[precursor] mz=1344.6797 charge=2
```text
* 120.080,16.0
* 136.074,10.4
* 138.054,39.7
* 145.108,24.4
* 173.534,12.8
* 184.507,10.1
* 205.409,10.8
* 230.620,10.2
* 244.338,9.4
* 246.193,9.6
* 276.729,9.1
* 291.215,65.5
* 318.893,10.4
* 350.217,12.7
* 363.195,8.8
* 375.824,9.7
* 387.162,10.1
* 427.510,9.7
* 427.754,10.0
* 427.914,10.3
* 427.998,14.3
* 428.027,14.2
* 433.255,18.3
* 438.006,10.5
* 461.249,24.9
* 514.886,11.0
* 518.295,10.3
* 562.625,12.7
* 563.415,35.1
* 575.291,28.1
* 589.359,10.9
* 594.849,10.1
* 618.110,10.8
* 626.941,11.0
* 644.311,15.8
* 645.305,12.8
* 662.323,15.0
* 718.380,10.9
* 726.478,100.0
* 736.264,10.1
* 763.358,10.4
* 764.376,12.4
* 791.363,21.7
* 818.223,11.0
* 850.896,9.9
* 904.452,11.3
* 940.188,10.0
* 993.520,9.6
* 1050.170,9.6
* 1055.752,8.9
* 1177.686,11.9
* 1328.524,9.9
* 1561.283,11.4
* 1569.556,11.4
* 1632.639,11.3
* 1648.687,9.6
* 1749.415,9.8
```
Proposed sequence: (+144.10)-TSQNSELNNMQDLVEDYK(+144.10)K(+144.10) (90%)
Formula: C105[13C]9H186N29[15N]3O40S; Mass error: +0.4 ppm; Explained intensity: 42%; Bond coverage: 8 of 18; From protein: Keratin, type II cytoskeletal 2 epidermal (KRT2, P35908); Taxon: Homo sapiens; Precursor neutral mass: 2687.345 Da; Order taken from the database: T1-Q3, N8-D16
Annotated peaks:
| m/z | ion |
|---|---|
| 291.215 | y1 |
| 563.415 | y2 |
| 726.478 | y3 |
| 461.249 | b3 |
| 575.291 | b4 |
| 662.323 | b5 |
| 791.363 | b6 |
| 904.452 | b7 |
| 644.311 | b5-H2O |
| 433.255 | a3 |
| 136.074 | Imm-Y |
| 145.108 | whole tag |

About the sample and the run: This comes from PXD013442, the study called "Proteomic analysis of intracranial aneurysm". The analysed material came from Homo sapiens. Experimental condition: material: brain vessel tissue; groups in itraq mix: control and three intracranial aneurysm subgroups (pooled). Enzymatic digestion was performed using trypsin. Data were collected with HCD fragmentation on LTQ Orbitrap.